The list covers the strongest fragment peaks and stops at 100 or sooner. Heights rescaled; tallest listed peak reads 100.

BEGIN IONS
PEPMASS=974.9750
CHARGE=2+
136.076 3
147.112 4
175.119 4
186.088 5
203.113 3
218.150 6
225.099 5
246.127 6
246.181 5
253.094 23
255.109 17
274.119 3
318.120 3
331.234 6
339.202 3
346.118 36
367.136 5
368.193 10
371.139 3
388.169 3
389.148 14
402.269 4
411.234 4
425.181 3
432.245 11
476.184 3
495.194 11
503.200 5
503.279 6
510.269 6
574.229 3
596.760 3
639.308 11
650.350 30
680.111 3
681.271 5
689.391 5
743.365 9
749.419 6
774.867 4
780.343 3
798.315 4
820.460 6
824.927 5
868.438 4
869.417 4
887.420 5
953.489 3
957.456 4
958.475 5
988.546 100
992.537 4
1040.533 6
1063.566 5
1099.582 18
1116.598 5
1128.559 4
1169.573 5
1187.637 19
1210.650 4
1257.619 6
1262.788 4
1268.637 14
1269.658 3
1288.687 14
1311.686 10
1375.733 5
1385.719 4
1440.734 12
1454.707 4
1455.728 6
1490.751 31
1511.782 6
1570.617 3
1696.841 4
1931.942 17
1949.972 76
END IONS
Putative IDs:
* ANC[Carbamidomethyl]IDSTAQPAAVFAGEVK	99%
Precursor mass error: -0.3 ppm
Share of listed intensity explained: 47%
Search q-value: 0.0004
From protein: rRNA 2'-O-methyltransferase fibrillarin (NEMVEDRAFT_v1g186929, A7S8G2)
Location: 244-262
Species: Nematostella vectensis
Ions assigned: y10 at 988.546 | b3 at 346.118 | y15 at 1490.751 | y6 at 650.350 | y12 at 1187.637 | y11-NH3 at 1099.582 | int C[Carbamidomethyl]ID at 389.148 | y13 at 1288.687 | y4 at 432.245 | int AQPA at 368.193 | y8 at 820.460 | y5 at 503.279 | int C[Carbamidomethyl]I-CO at 246.127 | y7 at 749.419 | y14 at 1375.733 | y11 at 1116.598 | b2 at 186.088 | y2 at 246.181 | y1 at 147.112 | b5 at 574.229 | int C[Carbamidomethyl]I at 274.119 | int PAAV at 339.202 | int C[Carbamidomethyl]IDS at 476.184 | a3 at 318.120

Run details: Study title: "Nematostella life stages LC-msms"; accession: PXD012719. Sample species: Nematostella vectensis. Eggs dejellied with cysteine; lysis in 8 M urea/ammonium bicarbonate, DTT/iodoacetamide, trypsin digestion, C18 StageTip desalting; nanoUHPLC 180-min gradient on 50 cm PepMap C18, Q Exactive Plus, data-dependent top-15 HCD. Cleavage enzyme: trypsin. Note that fragments of known charge are reported as if singly charged.